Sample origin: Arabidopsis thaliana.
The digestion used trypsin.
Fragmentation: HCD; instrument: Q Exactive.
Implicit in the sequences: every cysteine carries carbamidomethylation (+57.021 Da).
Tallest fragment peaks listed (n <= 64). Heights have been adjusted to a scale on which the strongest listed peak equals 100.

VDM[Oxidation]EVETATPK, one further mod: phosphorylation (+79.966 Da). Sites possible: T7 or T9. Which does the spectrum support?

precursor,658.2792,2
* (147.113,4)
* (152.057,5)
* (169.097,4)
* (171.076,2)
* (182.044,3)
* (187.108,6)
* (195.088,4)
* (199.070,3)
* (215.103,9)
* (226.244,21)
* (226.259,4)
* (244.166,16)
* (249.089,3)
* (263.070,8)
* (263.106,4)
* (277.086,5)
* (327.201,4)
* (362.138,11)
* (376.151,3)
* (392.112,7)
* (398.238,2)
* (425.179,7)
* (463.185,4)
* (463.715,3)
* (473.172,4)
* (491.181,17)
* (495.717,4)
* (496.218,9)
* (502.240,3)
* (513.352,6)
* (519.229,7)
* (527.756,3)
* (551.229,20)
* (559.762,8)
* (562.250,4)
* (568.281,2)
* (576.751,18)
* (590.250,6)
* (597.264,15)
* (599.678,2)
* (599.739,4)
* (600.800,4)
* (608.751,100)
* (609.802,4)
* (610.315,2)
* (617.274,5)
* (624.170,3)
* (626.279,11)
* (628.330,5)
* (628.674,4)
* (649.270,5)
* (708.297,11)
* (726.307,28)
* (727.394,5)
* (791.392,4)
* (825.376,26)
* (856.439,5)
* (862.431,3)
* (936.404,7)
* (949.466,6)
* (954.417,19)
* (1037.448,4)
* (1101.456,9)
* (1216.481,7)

Judged by y3 at 425.179 and y4 at 496.218, the fit is to T9 and not to T7. The modification is on T9: VDM[Oxidation]EVETAT[Phospho]PK.

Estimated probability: 0.99
Peak assignments: 147.11 = y1, 244.17 = y2, 425.18 = y3, 496.22 = y4, 597.26 = y5, 726.31 = y6, 825.38 = y7, 954.42 = y8, 1101.46 = y9, 551.23 = y9++, 1216.48 = y10, 215.10 = b2, 362.14 = b3, 491.18 = b4, 590.25 = b5, 327.20 = y3-H3PO4, 398.24 = y4-H3PO4, 628.33 = y6-H3PO4, 708.30 = y6-H2O, 727.39 = y7-H3PO4, 856.44 = y8-H3PO4, 936.40 = y8-H2O, 1037.45 = y9-CH4SO, 502.24 = y9-H3PO4++, 519.23 = y9-CH4SO++, 599.74 = y10-H2O++, 473.17 = b4-H2O, 187.11 = a2, 463.19 = a4, 626.28 = precursor-CH4SO++, 649.27 = precursor-H2O++, 249.09 = int. M[Oxidation]E-CO, 263.07 = int. DM[Oxidation], 277.09 = int. M[Oxidation]E, 376.15 = int. M[Oxidation]EV, 392.11 = int. DM[Oxidation]E